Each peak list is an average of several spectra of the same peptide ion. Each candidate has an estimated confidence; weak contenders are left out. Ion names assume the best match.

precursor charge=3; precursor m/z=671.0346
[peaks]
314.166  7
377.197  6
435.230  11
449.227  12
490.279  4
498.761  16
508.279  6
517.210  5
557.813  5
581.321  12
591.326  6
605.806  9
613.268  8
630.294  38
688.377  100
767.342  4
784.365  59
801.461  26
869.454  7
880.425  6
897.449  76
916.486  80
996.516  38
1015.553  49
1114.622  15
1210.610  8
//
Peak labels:
| m/z | ion |
|---|---|
| 377.197 | y3 |
| 490.279 | y4 |
| 591.326 | y5 |
| 688.377 | y6 |
| 801.461 | y7 |
| 916.486 | y8 |
| 1015.553 | y9 |
| 508.279 | y9++ |
| 1114.622 | y10 |
| 557.813 | y10++ |
| 517.210 | b4 |
| 630.294 | b5 |
| 784.365 | b7 |
| 897.449 | b8 |
| 449.227 | b8++ |
| 996.516 | b9 |
| 498.761 | b9++ |
| 1210.610 | b11 |
| 605.806 | b11++ |
| 613.268 | b5-NH3 |
| 767.342 | b7-NH3 |
| 880.425 | b8-NH3 |
| 869.454 | a8 |
| 314.166 | int(VVD) |
| 581.321 | int(PGIVVD) |
Best hit: KNC(cam)NLPGIVVDLPTLTEK (0.99)
Mods: carbamidomethylation on C3
Molecular formula: C88H151N23O28S
Calculated monoisotopic mass: 2010.0820 Da
Explained intensity: 98%
Cleavages seen: 11 of 17
Order not shown by the fragments: K1-N4, P6-G7, T16-K18

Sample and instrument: The sample is from Zea mays. MS2 fragmentation method: CID.